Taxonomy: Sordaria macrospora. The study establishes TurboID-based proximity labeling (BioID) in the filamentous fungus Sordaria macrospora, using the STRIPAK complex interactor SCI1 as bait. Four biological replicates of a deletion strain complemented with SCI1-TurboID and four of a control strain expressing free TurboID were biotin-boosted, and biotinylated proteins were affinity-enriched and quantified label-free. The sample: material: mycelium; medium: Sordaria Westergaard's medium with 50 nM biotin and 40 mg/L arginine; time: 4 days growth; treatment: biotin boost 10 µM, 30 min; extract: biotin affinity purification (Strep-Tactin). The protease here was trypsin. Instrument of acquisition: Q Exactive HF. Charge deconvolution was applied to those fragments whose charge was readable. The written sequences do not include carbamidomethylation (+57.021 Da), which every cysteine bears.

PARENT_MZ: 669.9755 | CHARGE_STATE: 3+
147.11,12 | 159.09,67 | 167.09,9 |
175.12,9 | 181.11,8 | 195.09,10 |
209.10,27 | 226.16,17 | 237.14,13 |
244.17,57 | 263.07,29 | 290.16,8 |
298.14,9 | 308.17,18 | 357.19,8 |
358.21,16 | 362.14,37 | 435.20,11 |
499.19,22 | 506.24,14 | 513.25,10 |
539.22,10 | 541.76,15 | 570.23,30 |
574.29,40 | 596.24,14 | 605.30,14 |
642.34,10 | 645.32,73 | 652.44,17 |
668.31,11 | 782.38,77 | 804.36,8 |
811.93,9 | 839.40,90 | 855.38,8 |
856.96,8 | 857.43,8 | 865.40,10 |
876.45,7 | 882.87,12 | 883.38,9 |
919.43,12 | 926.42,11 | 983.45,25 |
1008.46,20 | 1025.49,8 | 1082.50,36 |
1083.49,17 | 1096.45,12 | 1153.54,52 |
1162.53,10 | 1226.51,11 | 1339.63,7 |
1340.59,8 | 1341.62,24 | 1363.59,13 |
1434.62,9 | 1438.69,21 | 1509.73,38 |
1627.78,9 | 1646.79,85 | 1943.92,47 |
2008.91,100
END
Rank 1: M[+15.9949]DVHAVWAGWGHASENPK (0.99)
Modified residues: oxidation on M1
Precursor error: -0.5 ppm
Cleavages seen: 15 of 17
Species: Sordaria macrospora
Precursor neutral mass: 2006.905 Da
Marked peaks:
m/z 147.11: y1
m/z 159.09: imm W
m/z 167.09: internal GH-CO
m/z 181.11: internal HA-CO
m/z 195.09: internal GH
m/z 209.10: internal HA
m/z 226.16: y2-H2O
m/z 237.14: internal VH
m/z 244.17: y2
m/z 263.07: b2
m/z 298.14: b3-CH4SO
m/z 308.17: internal VHA
m/z 357.19: internal AVW
m/z 358.21: y3
m/z 362.14: b3
m/z 435.20: b4-CH4SO
m/z 499.19: b4
m/z 506.24: b5-CH4SO
m/z 513.25: y9^2
m/z 541.76: y10^2
m/z 570.23: b5
m/z 574.29: y5
m/z 605.30: b6-CH4SO
m/z 645.32: y6
m/z 782.38: y7
m/z 839.40: y8
m/z 855.38: b7
m/z 926.42: b8
m/z 983.45: b9
m/z 1008.46: y9-NH3
m/z 1025.49: y9
m/z 1082.50: y10
m/z 1153.54: y11
m/z 1339.63: y12
m/z 1363.59: b12
m/z 1438.69: y13
m/z 1509.73: y14
m/z 1646.79: y15